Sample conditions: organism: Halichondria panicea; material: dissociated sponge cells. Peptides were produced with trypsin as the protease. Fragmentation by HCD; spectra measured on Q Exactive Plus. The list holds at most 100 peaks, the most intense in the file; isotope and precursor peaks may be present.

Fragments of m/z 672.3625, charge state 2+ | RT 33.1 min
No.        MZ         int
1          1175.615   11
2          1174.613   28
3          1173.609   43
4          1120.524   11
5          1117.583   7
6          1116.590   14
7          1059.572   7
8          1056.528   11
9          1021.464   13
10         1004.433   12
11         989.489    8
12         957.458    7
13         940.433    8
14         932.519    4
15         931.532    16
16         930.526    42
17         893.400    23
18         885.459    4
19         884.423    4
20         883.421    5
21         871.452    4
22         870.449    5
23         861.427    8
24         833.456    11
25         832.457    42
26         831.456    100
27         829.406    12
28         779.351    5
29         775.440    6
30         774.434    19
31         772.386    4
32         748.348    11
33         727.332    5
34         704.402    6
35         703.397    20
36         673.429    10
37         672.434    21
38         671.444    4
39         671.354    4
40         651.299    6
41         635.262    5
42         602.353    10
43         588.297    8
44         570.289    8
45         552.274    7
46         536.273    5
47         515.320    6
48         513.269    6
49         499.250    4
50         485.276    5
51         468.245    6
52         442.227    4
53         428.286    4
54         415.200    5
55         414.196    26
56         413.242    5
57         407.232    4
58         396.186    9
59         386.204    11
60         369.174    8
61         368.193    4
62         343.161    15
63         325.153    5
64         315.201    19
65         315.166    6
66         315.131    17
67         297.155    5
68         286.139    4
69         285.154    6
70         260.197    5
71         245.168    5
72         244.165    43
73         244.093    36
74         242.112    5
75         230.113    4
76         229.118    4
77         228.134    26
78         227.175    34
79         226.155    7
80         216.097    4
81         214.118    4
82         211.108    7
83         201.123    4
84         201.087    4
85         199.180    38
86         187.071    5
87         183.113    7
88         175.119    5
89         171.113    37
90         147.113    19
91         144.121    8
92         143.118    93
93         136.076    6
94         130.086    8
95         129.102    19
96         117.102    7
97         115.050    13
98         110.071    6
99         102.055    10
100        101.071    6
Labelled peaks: y1 (147.113) | y2 (244.165) | y3 (315.201) | y4 (428.286) | y5 (515.320) | y6 (602.353) | y7 (703.397) | y8 (774.434) | y9 (831.456) | y10 (930.526) | y11 (1059.572) | y12 (1116.590) | y13 (1173.609) | b2 (171.113) | b3 (228.134) | b4 (285.154) | b5 (414.196) | b6 (513.269) | b7 (570.289) | b10 (829.406) | y1-H2O (129.102) | y1-NH3 (130.086) | y2-H2O (226.155) | y9-H2O++ (407.232) | b5-H2O (396.186) | b7-H2O (552.274) | a2 (143.118) | a5 (386.204) | internal GG (115.050) | internal SL-H2O (183.113) | internal GE (187.071) | internal SL (201.123) | internal EV-H2O (211.108) | internal VGG (214.118) | internal EV (229.118) | internal GAT (230.113) | internal GGE (244.093) | internal GEV (286.139) | internal VGGE (343.161) | imm. E (102.055) | a2 iso1 (144.121) | y2 iso1 (245.168) | b5 iso1 (415.200) | y7 iso1 (704.402) | y8 iso1 (775.440) | y9 iso1 (832.457) | y9 iso2 (833.456) | y10 iso1 (931.532) | y13 iso1 (1174.613) | y13 iso2 (1175.615)
First choice: AVGGEVGATSSLAPK (0.99)
Mods: none
Elemental formula: C57H98N16O21
Calculated mass: 1342.7092 Da
Precursor error: +0.9 ppm
Explained intensity: 68%
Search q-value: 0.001
Precursor neutral mass: 1342.710 Da